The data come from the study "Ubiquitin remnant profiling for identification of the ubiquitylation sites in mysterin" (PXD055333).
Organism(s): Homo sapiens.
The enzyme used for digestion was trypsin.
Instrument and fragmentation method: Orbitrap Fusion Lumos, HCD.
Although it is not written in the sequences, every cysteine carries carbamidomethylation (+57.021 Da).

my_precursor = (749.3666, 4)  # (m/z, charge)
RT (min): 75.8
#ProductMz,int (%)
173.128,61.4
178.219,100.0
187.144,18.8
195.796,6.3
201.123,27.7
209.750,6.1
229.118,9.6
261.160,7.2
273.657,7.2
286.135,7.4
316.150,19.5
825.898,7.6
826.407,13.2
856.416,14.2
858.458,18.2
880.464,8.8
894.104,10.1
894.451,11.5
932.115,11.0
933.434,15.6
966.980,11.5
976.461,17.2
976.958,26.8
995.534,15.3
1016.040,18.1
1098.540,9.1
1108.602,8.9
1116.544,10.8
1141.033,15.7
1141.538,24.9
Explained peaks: a2 = 173.128, b2 = 201.123, b3 = 316.150, y7 = 858.458, y24^3 = 932.115, y17^2 = 976.461, y17^2 13C = 976.958, y9-H2O = 1098.540, y9 = 1116.544, y19^2 = 1141.033, y19^2 13C = 1141.538
Proposed peptide: SLDLDGLSK[+114.0429]SSQGSEFLEEPDKLEEK, 0.90
PTMs: a diglycine remnant of ubiquitin on K9 | Calculated mass: 2993.4353 Da | Precursor error: +0.7 ppm | Matched intensity: 45% | Bond coverage: 6 of 25 | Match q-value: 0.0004 | Source protein: ORC ubiquitin ligase 1 (OBI1, Q5W0B1) | Protein positions: 561-586 | Observed mass: 2993.437 Da | Residues whose order the peaks leave open: S1-L2, L4-L7, S8-K9, S10-L17, P20-K26